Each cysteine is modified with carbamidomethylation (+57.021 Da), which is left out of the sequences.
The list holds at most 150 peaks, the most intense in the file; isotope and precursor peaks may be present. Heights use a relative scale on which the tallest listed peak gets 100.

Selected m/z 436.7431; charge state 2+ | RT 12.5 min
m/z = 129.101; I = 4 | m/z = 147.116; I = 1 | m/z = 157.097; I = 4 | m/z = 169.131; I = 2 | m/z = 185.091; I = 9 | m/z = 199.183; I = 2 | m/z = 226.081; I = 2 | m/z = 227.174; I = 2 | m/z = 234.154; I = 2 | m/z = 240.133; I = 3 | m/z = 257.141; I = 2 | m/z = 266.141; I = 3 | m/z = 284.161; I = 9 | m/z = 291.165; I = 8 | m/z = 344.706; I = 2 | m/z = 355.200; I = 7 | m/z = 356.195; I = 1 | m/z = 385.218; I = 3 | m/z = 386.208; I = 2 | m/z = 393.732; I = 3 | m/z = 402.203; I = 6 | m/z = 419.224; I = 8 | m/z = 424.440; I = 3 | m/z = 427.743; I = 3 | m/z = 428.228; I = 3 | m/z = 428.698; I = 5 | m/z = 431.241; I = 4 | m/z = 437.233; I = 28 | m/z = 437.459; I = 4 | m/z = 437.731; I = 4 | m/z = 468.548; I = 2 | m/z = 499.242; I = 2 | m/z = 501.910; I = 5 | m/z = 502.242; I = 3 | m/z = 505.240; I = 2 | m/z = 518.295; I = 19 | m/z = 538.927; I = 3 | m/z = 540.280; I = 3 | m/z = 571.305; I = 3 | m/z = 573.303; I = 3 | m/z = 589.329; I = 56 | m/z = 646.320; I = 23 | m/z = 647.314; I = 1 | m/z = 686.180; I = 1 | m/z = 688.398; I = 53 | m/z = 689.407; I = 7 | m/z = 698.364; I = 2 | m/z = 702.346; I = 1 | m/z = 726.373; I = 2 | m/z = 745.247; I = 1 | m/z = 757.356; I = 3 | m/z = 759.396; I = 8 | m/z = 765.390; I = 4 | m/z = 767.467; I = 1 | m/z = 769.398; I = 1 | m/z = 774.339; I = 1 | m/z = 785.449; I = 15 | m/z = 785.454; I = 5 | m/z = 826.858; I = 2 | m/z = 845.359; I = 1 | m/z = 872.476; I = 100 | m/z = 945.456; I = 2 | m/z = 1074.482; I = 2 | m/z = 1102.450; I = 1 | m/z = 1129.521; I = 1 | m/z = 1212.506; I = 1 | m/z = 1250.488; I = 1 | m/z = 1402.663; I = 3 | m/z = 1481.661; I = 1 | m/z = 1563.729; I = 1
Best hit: SPVAVQGSK - 99%
Formula: C37H65N11O13
Bond coverage: 7 of 8
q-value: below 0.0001
Measured neutral mass: 871.472 Da
Residues the ladder does not order: G7-S8
Ions assigned: 291.17 y3+; 419.22 y4+; 518.30 y5+; 589.33 y6+; 688.40 y7+; 344.71 y7++; 785.45 y8+; 185.09 b2+; 284.16 b3+; 355.20 b4+; 726.37 b8+; 129.10 y1-H2O+; 402.20 y4-NH3+; 157.10 a2+; 427.74 prec-H2O++; 428.23 prec-NH3++; 872.48 prec+; 356.20 internal AVQG; 689.41 y7+ 13C

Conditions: The protease used was trypsin.